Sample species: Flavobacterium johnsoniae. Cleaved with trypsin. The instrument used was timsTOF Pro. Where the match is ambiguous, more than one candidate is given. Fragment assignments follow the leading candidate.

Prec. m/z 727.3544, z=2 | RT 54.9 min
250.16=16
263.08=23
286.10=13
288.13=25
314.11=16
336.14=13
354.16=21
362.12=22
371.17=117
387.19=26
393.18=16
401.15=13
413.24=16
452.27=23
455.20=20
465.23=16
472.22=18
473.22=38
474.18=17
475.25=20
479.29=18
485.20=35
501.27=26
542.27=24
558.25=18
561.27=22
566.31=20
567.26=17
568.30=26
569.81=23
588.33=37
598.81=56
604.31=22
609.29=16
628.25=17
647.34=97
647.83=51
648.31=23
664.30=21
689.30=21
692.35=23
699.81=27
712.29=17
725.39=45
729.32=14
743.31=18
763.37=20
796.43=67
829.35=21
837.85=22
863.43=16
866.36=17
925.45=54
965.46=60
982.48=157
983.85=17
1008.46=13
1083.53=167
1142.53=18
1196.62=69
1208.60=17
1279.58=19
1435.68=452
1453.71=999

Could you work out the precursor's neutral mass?
With 1.00728 as the proton mass, (m/z − 1.00728) × 2 = 1452.694 Da.

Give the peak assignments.
| m/z | ion |
|---|---|
| 475.25 | y3 +YHR |
| 588.33 | y4 +L |
| 725.39 | y5 +H |
| 796.43 | y6 +A |
| 925.45 | y7 +E |
| 982.48 | y8 +G |
| 1083.53 | y9 +T |
| 542.27 | y9^2 |
| 1196.62 | y10 +I |
| 598.81 | y10^2 |
| 647.34 | y11^2 +P |
| 371.17 | b3 +C(cam)PI |
| 472.22 | b4 +T |
| 729.32 | b7 +GEA |
| 1142.53 | b10 +HLY |
| 1279.58 | b11 +H |
| 965.46 | y8-17 |
| 1453.71 | parent |

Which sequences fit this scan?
{"C(cam)PITGEAHLYHR": "99%"}